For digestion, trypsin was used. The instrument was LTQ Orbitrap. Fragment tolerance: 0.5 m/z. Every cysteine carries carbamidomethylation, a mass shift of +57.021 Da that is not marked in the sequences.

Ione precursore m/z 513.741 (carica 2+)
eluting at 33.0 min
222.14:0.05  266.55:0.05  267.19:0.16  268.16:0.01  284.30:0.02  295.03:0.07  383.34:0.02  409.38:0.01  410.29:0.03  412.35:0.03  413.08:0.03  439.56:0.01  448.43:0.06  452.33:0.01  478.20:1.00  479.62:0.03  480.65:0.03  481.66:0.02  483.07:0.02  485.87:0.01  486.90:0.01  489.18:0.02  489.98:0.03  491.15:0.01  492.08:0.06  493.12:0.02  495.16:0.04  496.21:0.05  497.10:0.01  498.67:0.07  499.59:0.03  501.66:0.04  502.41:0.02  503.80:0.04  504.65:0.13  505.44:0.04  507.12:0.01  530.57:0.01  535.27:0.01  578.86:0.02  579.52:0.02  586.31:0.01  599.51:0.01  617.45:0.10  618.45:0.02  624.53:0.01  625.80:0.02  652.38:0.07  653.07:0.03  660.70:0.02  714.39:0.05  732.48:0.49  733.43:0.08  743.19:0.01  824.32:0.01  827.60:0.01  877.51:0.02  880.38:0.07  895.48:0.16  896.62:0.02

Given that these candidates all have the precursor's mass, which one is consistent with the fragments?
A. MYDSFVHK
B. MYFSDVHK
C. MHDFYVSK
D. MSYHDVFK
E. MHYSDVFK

The peptide is MYDSFVHK (A). Matched b and y ions per candidate: 12 for A, 9 for B, 5 for C, 4 for D and 4 for E.

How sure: 99%
Matched peaks:
m/z 267.19: a2
m/z 295.03: b2
m/z 383.34: y3
m/z 410.29: b3
m/z 448.43: y7++
m/z 504.65: precursor-H2O++
m/z 617.45: y5
m/z 618.45: y5 iso1
m/z 714.39: y6-H2O
m/z 732.48: y6
m/z 733.43: y6 iso1
m/z 880.38: b7
m/z 895.48: y7
m/z 896.62: y7 iso1